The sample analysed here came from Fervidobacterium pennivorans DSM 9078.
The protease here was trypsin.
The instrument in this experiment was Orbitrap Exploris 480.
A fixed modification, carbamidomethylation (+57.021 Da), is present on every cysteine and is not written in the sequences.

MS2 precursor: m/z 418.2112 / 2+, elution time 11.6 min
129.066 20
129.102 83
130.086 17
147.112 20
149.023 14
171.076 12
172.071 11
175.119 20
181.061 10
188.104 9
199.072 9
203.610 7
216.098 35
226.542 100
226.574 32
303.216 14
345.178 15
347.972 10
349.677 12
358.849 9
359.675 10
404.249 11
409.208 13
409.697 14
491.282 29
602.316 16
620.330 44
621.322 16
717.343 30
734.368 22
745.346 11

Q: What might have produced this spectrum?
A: TNESKEK
Est. probability: 99%

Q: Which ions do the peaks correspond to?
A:
mz,ion
147.112,y1
404.249,y3
491.282,y4
620.330,y5
734.368,y6
216.098,b2
129.102,y1-H2O
130.086,y1-NH3
602.316,y5-H2O
717.343,y6-NH3
199.072,b2-NH3
188.104,a2
409.208,precursor-H2O 2+
409.697,precursor-NH3 2+
345.178,internal ESK

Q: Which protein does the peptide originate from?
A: 3-methyl-2-oxobutanoate hydroxymethyltransferase (panB, H9UEL1), residues 156 to 162.

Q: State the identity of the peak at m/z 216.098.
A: m/z 216.098 represents b2, namely the first 2 residues (TN), charge 1+.